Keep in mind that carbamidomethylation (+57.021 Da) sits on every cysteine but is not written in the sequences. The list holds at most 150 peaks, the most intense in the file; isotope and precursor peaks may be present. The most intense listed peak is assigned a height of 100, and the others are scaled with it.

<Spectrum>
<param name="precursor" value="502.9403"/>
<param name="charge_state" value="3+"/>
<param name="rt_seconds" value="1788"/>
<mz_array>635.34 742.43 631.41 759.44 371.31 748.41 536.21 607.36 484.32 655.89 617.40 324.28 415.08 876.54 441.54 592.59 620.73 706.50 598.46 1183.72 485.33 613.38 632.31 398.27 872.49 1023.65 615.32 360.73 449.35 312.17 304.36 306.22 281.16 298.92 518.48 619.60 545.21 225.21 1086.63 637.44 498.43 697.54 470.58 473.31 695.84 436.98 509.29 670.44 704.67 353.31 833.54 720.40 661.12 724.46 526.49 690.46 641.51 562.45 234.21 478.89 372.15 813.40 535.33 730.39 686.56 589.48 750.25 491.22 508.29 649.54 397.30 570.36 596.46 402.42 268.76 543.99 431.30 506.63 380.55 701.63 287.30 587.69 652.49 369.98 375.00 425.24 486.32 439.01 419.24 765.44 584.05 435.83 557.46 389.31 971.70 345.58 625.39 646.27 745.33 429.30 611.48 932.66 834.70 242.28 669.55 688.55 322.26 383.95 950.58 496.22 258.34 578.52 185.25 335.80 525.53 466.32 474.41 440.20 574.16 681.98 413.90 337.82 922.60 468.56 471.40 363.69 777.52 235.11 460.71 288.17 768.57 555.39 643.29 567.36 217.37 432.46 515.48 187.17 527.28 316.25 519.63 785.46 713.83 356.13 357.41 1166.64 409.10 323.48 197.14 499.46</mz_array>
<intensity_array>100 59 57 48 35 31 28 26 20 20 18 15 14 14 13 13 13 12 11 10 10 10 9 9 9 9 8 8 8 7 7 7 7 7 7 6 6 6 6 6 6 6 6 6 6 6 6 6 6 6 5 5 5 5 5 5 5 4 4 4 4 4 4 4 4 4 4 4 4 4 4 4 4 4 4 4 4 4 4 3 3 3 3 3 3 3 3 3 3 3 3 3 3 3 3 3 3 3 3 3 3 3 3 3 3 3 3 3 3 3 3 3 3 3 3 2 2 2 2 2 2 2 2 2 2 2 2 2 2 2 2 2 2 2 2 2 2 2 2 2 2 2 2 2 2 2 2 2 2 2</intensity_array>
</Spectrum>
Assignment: VSHPDVIQFIHSK (prob. 99%)
Modifications: none; Formula: C69H107N19O19; Calculated monoisotopic mass: 1505.7991 Da; Matched intensity: 49%; Backbone bonds with an ion: 10 of 12; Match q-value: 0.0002; Neutral mass: 1505.799 Da; Order not shown by the fragments: V1-S2, S12-K13
Identified fragments:
ion	m/z
b2	187.17
y2	234.21
b3	324.28
y3	371.31
y3 isotope	372.15
y4	484.32
b5	536.21
y10^2	592.59
a6	607.36
y5-H2O	613.38
b6-H2O	617.40
y5	631.41
y5 isotope	632.31
b6	635.34
y6-NH3	742.43
b7	748.41
y6	759.44
y7	872.49
b8	876.54
y8	971.70
b9	1023.65
y9	1086.63
y10	1183.72

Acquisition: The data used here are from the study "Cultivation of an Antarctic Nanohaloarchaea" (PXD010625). Sample details: run type: fraction series; organism: Candidatus Nanohaloarchaeum antarcticus with Halorubrum lacusprofundi (enrichment co-culture); material: cells (whole cell protein extract); extract: SDS-PAGE gel slice, in-gel trypsin digest; fraction: gel slice 95-175 kDa. Proteolysis: trypsin. The measurements were made on Orbitrap Fusion Lumos. Expect fragment mass errors of up to 0.5 m/z.